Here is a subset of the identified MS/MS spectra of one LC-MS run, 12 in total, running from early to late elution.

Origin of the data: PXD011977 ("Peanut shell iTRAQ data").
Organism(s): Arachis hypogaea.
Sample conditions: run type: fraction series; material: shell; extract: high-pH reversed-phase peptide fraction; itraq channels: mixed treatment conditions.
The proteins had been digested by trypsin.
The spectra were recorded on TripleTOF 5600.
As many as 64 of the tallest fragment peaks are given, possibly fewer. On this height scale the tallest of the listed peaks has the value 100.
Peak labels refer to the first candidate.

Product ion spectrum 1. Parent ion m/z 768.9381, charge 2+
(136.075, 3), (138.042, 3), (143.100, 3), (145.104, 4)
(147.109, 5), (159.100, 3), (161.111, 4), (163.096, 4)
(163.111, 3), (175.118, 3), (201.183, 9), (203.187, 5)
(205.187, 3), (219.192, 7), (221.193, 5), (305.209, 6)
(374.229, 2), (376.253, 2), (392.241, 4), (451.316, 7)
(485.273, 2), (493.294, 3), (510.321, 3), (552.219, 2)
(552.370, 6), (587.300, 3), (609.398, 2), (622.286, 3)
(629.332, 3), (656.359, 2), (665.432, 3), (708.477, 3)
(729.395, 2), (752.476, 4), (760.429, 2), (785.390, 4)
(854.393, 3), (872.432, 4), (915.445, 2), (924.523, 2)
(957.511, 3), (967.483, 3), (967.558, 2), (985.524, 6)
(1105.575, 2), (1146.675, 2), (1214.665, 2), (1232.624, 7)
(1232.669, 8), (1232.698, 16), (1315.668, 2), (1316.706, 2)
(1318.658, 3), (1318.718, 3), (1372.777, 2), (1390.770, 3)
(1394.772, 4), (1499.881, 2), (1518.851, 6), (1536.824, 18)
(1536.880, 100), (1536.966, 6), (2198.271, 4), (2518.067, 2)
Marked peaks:
  451.316 y1 +K[+304.2054]
  552.370 y2 +T
  752.476 y4 +SI
  392.241 b1 +[+304.2054]-S
  493.294 b2 +T
  656.359 b3 +Y
  785.390 b4 +E
  872.432 b5 +S
  985.524 b6 +I
  760.429 p-NH3++
  1536.880 p
  136.075 Imm-Y
Suggested sequence: [+304.2054]-STYESITK[+304.2054] (highly likely)
PTMs: an iTRAQ 8-plex tag on the N-terminus and an iTRAQ 8-plex tag on K8; Precursor error: -2.6 ppm; Intensity explained: 42%; Cleavages seen: 7 of 7; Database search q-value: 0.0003; Order not fixed by the main ion series: none

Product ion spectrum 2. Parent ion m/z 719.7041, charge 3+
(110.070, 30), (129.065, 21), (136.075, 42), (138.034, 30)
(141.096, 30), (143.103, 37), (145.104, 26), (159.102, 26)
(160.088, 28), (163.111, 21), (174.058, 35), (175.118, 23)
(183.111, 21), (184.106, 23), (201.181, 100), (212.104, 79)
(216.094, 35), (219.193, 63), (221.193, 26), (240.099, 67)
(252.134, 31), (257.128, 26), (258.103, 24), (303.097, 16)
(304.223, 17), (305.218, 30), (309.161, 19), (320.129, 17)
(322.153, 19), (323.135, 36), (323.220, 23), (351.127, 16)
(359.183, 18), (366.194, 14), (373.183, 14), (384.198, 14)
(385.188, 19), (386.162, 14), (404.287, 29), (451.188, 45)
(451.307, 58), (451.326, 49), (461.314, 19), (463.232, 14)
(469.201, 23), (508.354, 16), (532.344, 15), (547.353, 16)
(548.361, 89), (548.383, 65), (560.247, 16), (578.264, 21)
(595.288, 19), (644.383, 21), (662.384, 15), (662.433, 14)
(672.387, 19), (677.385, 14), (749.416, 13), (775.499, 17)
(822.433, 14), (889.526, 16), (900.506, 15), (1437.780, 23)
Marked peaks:
  451.326 y1 +K[+304.2054]
  548.361 y2 +P
  775.499 y4 +IN
  889.526 y5 +N
  749.416 y11++
  174.058 b1 +[+42.0106]-M
  303.097 b2 +E
Suggested sequence: [+42.0106]-MEQQTQPNPATNINPK[+304.2054] (highly likely)
PTMs: acetylation on the N-terminus and an iTRAQ 8-plex tag on K16; Precursor error: +3.1 ppm; Intensity explained: 13%; Cleavages seen: 7 of 15; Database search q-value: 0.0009; Order not fixed by the main ion series: Q3-T5, Q6-T11, I13-N14

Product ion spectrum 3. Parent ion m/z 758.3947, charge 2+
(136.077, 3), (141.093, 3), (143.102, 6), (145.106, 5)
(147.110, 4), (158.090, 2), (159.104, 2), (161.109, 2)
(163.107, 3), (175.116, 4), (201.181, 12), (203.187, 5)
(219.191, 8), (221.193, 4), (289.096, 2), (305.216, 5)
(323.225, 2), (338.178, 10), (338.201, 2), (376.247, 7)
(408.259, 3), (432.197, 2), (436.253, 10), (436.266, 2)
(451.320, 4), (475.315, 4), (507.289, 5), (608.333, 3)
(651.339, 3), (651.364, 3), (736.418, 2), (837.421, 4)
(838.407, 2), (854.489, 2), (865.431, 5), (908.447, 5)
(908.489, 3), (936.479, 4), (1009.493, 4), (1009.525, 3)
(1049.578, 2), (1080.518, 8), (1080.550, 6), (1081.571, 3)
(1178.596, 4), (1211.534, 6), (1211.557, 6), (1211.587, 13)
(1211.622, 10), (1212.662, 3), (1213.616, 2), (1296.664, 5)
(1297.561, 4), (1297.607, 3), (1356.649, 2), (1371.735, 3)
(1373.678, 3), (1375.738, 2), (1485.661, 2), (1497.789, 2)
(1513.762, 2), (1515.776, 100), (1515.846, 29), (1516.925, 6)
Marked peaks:
  175.116 y1 +R
  338.178 y2 +Y
  651.339 y5 +AIE
  837.421 y7 +GE
  908.447 y8 +A
  1009.493 y9 +T
  1080.518 y10 +A
  436.253 b1 +[+304.2054]-M
  507.289 b2 +A
  608.333 b3 +T
  865.431 b6 +AGE
  936.479 b7 +A
  1049.578 b8 +I
  1178.596 b9 +E
  158.090 y1-NH3
  408.259 a1
  1515.776 p
  136.077 Imm-Y
Suggested sequence: [+304.2054]-MATAGEAIEYR (almost certain)
PTMs: an iTRAQ 8-plex tag on the N-terminus; Precursor error: +2.8 ppm; Intensity explained: 46%; Cleavages seen: 9 of 10; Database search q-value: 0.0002; Order not fixed by the main ion series: G5-E6

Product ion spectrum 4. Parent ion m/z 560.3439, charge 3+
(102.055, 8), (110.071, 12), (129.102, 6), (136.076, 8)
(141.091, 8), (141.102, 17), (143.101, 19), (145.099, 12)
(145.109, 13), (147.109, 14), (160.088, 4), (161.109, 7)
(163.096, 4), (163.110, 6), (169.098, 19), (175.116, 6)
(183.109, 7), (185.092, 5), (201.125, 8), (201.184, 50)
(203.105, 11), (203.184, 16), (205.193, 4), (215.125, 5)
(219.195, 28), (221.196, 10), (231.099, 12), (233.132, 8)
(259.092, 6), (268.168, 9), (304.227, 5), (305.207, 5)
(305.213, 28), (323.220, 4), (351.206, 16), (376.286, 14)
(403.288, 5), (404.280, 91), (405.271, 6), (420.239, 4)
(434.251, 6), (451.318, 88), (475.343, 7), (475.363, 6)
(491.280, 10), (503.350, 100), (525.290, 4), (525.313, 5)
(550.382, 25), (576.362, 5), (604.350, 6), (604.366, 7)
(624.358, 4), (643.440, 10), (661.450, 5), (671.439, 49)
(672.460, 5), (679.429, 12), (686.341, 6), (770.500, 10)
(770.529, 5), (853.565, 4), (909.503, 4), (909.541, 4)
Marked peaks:
  451.318 y1 +K[+304.2054]
  550.382 y2 +V
  679.429 y3 +E
  404.280 b1 +[+304.2054]-V
  503.350 b2 +V
  671.439 b4 +PA
  770.500 b5 +V
  376.286 a1
  643.440 a4
  141.102 internal PA-CO
  169.098 internal PA
  201.125 internal VT
  231.099 internal TE
  259.092 internal EE
  102.055 Imm-E
  305.213 whole tag
Suggested sequence: [+304.2054]-VVPAVTEEVK[+304.2054] (almost certain)
PTMs: an iTRAQ 8-plex tag on the N-terminus and an iTRAQ 8-plex tag on K10; Precursor error: -1.7 ppm; Intensity explained: 55%; Cleavages seen: 7 of 9; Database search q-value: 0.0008; Order not fixed by the main ion series: P3-A4, T6-E7

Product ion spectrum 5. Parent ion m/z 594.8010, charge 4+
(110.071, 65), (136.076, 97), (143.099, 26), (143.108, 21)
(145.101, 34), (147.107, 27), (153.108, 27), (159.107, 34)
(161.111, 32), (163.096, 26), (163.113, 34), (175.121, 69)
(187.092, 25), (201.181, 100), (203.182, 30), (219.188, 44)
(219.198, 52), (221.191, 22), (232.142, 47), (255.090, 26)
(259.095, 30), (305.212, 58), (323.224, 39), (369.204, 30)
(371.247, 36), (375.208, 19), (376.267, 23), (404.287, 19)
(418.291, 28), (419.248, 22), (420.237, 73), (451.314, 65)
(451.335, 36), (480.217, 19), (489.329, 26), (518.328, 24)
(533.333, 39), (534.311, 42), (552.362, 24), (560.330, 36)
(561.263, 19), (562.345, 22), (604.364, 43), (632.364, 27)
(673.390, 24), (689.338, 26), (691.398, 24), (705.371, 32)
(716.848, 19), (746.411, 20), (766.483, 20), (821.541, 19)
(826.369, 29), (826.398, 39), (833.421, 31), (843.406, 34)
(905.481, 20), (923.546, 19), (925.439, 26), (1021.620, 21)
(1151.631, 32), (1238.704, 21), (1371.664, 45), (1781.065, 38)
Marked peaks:
  175.121 y1 +R
  232.142 y2 +G
  561.263 y5 +DVD
  826.369 y7 +HQ
  925.439 y8 +V
  420.237 b1 +[+304.2054]-D
  533.333 b2 +I
  110.071 Imm-H
  305.212 whole tag
Suggested sequence: [+304.2054]-DINGAGINSSFAVHQDVDGR (highly likely)
PTMs: an iTRAQ 8-plex tag on the N-terminus; Precursor error: -1.0 ppm; Intensity explained: 19%; Cleavages seen: 7 of 19; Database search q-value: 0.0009; Order not fixed by the main ion series: N3-A12, H14-Q15, D16-D18

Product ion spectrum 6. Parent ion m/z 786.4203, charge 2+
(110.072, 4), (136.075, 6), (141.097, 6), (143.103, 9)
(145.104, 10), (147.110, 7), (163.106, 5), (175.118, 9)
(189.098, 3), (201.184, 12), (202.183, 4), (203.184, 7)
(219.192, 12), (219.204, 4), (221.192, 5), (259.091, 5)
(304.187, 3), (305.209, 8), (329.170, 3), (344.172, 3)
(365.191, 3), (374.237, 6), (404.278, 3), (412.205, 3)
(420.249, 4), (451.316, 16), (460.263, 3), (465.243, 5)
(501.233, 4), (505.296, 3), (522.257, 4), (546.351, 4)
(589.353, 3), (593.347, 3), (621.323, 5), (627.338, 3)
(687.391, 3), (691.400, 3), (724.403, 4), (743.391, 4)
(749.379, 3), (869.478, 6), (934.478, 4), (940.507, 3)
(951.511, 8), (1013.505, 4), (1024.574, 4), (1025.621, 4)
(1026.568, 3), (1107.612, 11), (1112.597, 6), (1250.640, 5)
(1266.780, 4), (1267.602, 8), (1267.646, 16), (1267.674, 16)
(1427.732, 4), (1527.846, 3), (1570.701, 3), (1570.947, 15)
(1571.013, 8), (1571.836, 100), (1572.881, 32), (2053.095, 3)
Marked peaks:
  175.118 y1 +R
  460.263 y3 +VW
  687.391 y5 +QV
  951.511 y7 +YT
  1107.612 y9 +GV
  465.243 b1 +[+304.2054]-C[+57.0215]
  522.257 b2 +G
  621.323 b3 +V
  1013.505 b6 +YTQ
  344.172 y2-NH3
  934.478 y7-NH3
  593.347 a3
  136.075 Imm-Y
  305.209 whole tag
Suggested sequence: [+304.2054]-C[+57.0215]GVYTQVVWR (highly likely)
PTMs: an iTRAQ 8-plex tag on the N-terminus and carbamidomethylation on C1; Precursor error: +1.8 ppm; Intensity explained: 16%; Cleavages seen: 7 of 9; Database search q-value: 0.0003; Order not fixed by the main ion series: Y4-T5, V8-W9

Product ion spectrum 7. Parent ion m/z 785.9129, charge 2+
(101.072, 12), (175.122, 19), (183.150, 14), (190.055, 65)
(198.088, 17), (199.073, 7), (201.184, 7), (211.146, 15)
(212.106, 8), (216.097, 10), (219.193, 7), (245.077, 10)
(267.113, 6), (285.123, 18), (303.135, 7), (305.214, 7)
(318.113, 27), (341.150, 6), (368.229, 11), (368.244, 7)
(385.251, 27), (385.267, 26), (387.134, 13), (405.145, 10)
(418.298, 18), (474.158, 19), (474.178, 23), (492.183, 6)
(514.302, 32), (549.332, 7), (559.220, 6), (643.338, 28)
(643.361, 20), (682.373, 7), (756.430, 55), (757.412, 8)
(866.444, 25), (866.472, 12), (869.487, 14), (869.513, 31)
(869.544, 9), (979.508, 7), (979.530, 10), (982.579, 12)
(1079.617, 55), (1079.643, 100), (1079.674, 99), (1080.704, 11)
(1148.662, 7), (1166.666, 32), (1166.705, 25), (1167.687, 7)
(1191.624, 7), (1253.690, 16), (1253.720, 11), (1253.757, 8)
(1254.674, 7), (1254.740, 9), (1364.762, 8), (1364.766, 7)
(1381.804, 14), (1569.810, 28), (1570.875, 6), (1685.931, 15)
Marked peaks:
  175.122 y1 +R
  385.251 y3 +PI
  514.302 y4 +E
  643.338 y5 +E
  756.430 y6 +L
  869.513 y7 +L
  982.579 y8 +L
  1079.643 y9 +P
  1166.666 y10 +S
  1253.720 y11 +S
  190.055 b1 +[+42.0106]-M[+15.9949]
  318.113 b2 +Q
  405.145 b3 +S
  492.183 b4 +S
  368.229 y3-NH3
  1148.662 y10-H2O
  1364.762 y12-NH3
  682.373 y12-H2O++
  341.150 b3-CH4SO
  387.134 b3-H2O
  474.158 b4-H2O
  183.150 internal PL-CO
  198.088 internal QS-H2O
  211.146 internal PL
  216.097 internal QS
  101.072 Imm-Q
Suggested sequence: [+42.0106]-M[+15.9949]QSSPLLLEEPIR (almost certain)
PTMs: acetylation on the N-terminus and oxidation on M1; Precursor error: +2.5 ppm; Intensity explained: 50%; Cleavages seen: 11 of 12; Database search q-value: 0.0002; Order not fixed by the main ion series: P11-I12

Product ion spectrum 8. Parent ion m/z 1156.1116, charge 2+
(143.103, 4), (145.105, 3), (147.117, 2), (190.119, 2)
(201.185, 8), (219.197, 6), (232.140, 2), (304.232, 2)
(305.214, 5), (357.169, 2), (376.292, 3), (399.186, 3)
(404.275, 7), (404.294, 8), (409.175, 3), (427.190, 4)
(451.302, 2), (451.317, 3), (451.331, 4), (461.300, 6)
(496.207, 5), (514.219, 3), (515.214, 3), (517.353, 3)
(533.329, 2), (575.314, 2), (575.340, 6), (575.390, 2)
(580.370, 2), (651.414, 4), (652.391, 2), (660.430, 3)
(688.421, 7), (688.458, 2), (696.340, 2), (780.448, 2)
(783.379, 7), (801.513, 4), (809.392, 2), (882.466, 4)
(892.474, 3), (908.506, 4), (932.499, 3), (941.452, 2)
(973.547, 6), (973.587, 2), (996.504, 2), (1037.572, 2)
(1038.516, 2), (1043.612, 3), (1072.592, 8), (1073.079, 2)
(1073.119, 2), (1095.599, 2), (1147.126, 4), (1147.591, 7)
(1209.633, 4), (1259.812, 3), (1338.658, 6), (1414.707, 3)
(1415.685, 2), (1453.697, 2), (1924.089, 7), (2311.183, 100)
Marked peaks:
  232.140 y2 +GR
  696.340 y6
  783.379 y7 +S
  882.466 y8 +V
  996.504 y9 +N
  1338.658 y12 +ENV
  1453.697 y13 +D
  404.275 b1 +[+304.2054]-V
  461.300 b2 +G
  575.340 b3 +N
  688.421 b4 +I
  801.513 b5 +L
  973.547 b7 +GD
  376.292 a1
  660.430 a4
  1147.591 p-NH3++
  2311.183 p
  305.214 whole tag
Suggested sequence: [+304.2054]-VGNILGDENVNVSFMSVGR (almost certain)
PTMs: an iTRAQ 8-plex tag on the N-terminus; Precursor error: +6.1 ppm; Intensity explained: 54%; Cleavages seen: 12 of 18; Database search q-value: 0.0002; Order not fixed by the main ion series: E8-V10, F14-V17, G18-R19

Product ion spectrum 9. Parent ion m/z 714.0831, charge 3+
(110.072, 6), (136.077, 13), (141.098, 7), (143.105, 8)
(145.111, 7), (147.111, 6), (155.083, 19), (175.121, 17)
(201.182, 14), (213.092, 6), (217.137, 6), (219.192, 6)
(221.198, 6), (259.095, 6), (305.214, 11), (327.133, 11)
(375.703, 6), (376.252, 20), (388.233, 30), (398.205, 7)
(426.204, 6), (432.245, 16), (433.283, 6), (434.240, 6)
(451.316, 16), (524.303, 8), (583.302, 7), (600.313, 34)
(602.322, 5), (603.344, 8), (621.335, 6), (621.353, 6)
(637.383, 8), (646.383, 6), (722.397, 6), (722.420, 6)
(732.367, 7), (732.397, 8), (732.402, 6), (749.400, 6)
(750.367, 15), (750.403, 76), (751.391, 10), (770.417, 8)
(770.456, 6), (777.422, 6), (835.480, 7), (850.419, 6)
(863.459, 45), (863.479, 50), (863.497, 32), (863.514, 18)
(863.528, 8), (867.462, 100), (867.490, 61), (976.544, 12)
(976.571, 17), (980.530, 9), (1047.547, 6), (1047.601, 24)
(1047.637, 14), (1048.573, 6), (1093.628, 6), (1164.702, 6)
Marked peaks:
  175.121 y1 +R
  388.233 y3 +NV
  600.313 y5 +PD
  770.417 y7 +GI
  867.462 y8 +P
  434.240 y8++
  1093.628 y10 +IL
  376.252 b1 +[+304.2054]-A
  621.353 b4 +GTS
  750.403 b5 +E
  863.479 b6 +I
  976.571 b7 +I
  1047.601 b8 +A
  603.344 b4-H2O
  732.397 b5-H2O
  722.397 a5
  155.083 internal PG
  327.133 internal PDN
  305.214 whole tag
Suggested sequence: [+304.2054]-AGTSEIIAILPGIPDNVR (almost certain)
PTMs: an iTRAQ 8-plex tag on the N-terminus; Precursor error: +3.2 ppm; Intensity explained: 49%; Cleavages seen: 11 of 17; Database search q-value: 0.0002; Order not fixed by the main ion series: G2-S4, G12-I13, P14-D15, N16-V17

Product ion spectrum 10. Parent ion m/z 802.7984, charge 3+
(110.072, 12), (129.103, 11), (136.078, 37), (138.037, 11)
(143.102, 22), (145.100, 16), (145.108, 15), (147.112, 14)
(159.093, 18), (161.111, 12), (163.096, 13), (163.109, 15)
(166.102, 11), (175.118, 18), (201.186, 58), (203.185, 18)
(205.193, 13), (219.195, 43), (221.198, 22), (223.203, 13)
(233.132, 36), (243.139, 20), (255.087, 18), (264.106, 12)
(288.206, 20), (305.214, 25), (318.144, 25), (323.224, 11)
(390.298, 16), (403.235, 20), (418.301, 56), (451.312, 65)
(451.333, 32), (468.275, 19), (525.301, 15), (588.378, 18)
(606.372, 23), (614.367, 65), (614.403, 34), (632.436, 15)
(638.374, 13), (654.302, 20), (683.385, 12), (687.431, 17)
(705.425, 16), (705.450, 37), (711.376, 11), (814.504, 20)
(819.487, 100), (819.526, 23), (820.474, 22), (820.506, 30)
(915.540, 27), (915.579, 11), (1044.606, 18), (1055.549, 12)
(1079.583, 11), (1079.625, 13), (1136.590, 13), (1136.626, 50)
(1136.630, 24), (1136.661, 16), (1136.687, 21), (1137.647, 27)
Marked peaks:
  451.312 y1 +K[+304.2054]
  814.504 y4 +SIY
  915.540 y5 +T
  1044.606 y6 +E
  418.301 b1 +[+304.2054]-I
  606.372 b3 +ST
  705.450 b4 +V
  819.487 b5 +N
  1079.583 b7 +PY
  1136.626 b8 +G
  687.431 b4-H2O
  390.298 a1
  318.144 internal PYG
  136.078 Imm-Y
  305.214 whole tag
Suggested sequence: [+304.2054]-ISTVNPYGILETSIYK[+304.2054] (almost certain)
PTMs: an iTRAQ 8-plex tag on the N-terminus and an iTRAQ 8-plex tag on K16; Precursor error: +2.8 ppm; Intensity explained: 35%; Cleavages seen: 10 of 15; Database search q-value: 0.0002; Order not fixed by the main ion series: S2-T3, P6-Y7, S13-Y15

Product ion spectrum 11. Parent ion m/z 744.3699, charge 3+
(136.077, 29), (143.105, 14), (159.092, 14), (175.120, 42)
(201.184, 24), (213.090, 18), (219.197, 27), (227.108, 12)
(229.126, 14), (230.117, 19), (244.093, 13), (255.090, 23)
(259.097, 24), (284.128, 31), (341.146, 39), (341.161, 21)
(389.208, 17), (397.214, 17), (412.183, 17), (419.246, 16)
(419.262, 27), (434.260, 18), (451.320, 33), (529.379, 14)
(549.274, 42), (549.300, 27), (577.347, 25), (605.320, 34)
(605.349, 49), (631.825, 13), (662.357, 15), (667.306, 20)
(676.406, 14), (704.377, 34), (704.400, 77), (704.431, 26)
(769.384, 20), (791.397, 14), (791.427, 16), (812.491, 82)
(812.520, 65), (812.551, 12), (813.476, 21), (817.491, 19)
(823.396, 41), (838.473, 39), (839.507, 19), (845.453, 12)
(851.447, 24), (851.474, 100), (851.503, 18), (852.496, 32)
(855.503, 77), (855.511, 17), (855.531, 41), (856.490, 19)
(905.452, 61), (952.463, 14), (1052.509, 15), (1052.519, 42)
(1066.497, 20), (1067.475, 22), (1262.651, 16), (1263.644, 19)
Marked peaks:
  175.120 y1 +R
  389.208 y3 +VD
  667.306 y5 +YD
  823.396 y7 +GV
  1066.497 y9 +NE
  434.260 b1 +[+304.2054]-E
  549.274 b2 +D
  662.357 b3 +I
  791.397 b4 +E
  905.452 b5 +N
  1052.519 b6 +F
  136.077 Imm-Y
Suggested sequence: [+304.2054]-EDIENFINEGVYDVDR (almost certain)
PTMs: an iTRAQ 8-plex tag on the N-terminus; Precursor error: +8.2 ppm; Intensity explained: 20%; Cleavages seen: 11 of 15; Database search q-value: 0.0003; Order not fixed by the main ion series: N8-E9, G10-V11, Y12-D13, V14-D15

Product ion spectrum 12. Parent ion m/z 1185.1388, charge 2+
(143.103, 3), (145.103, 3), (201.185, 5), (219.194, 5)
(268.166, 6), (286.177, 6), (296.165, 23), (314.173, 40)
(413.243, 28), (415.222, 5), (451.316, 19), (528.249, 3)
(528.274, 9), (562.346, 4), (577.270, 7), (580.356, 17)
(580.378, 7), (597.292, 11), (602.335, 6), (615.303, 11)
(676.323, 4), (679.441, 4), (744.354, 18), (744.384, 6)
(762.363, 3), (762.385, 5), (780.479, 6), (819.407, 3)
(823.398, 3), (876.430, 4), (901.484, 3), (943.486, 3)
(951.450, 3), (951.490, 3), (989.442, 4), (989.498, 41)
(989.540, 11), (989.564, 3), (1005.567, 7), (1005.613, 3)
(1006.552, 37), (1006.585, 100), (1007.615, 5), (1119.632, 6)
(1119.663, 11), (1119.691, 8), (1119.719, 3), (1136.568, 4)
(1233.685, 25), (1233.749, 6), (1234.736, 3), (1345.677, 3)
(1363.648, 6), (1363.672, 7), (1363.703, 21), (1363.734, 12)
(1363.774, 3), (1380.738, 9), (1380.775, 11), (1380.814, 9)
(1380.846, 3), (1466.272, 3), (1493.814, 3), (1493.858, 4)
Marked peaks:
  451.316 y1 +K[+304.2054]
  580.356 y2 +E
  679.441 y3 +V
  780.479 y4 +T
  1006.585 y6 +PE
  1119.663 y7 +L
  1233.685 y8 +N
  1380.775 y9 +F
  1493.858 y10 +L
  314.173 b3 +[+42.0106]-ASI
  413.243 b4 +V
  528.274 b5 +D
  615.303 b6 +S
  762.363 b7 +F
  876.430 b8 +N
  989.498 b9 +L
  1136.568 b10 +F
  1363.703 b12 +NL
  562.346 y2-H2O
  989.540 y6-NH3
  1363.734 y9-NH3
  296.165 b3-H2O
  597.292 b6-H2O
  744.354 b7-H2O
  1345.677 b12-H2O
  286.177 a3
  415.222 internal SIVD
Suggested sequence: [+42.0106]-ASIVDSFNLFNLPETVEK[+304.2054] (almost certain)
PTMs: acetylation on the N-terminus and an iTRAQ 8-plex tag on K18; Precursor error: +6.8 ppm; Intensity explained: 69%; Cleavages seen: 14 of 17; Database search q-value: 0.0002; Order not fixed by the main ion series: A1-I3, P13-E14